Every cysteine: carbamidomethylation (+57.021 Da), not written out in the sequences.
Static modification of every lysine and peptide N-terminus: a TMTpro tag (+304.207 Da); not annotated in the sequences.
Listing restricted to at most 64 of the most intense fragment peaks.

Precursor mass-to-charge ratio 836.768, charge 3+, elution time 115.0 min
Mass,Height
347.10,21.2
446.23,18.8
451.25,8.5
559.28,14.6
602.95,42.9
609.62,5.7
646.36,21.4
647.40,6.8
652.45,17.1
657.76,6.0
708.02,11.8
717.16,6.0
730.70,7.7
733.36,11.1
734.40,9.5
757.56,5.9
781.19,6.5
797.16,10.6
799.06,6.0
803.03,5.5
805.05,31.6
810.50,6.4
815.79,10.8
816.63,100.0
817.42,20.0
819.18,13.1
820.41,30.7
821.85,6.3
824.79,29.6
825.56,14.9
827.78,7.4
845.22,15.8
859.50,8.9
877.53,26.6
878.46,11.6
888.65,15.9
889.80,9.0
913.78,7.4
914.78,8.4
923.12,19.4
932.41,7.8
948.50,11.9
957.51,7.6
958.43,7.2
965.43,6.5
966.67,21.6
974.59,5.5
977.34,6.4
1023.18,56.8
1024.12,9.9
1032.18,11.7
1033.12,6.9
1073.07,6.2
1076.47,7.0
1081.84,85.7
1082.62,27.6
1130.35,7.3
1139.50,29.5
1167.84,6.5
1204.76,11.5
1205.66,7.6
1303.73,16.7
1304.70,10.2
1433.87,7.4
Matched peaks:
- 347.10: y3 +N[Deamidated]GR
- 446.23: y4 +V
- 559.28: y5 +L
- 646.36: y6 +S
- 733.36: y7 +S
- 820.41: y8 +S
- 877.53: y9 +G
- 948.50: y10 +A
- 1076.47: y11 +Q
- 1204.76: b8
- 1303.73: b9 +V
- 717.16: b10++ +E
- 781.19: b11++ +Q
- 816.63: b12++ +A
- 845.22: b13++ +G
- 888.65: b14++ +S
- 1032.18: b17++ +SSL
- 1081.84: b18++ +V
- 1139.50: b19++ +N[Deamidated]
- 1167.84: b20++ +G
- 859.50: y9-H2O
- 757.56: y15-H2O++
- 708.02: b10-H2O++
- 923.12: b15-H2O++
- 966.67: b16-H2O++
- 1023.18: b17-H2O++
- 451.25: a2
- 602.95: b8++ or y12++
- 647.40: y6 isotope
- 878.46: y9 isotope
Peptide matches:
  SSLQQENLVEQAGSSSLVN[Deamidated]GR [fairly confident, 95%]
Modified residues: deamidation on N19
Chemical formula: C97[13C]7H175N29[15N]2O40
Bonds covered: 13 of 20
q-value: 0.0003
Measured neutral mass: 2507.282 Da
Order taken from the database: S1-L8

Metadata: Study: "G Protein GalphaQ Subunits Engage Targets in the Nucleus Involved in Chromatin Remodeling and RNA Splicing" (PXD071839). The specimen is from Homo sapiens. Recorded for this sample: strain: HEK293A; material: cells; extract: streptavidin pulldown of biotinylated proteins; multiplexed conditions: Galphaq(Q209L)-TurboID, Galphaq(wild type)-TurboID, TurboID-CaaX control. The protease used was trypsin. Recorded with CID fragmentation (instrument: Orbitrap Fusion). Fragments were measured at unit resolution, so match them within 0.5 m/z.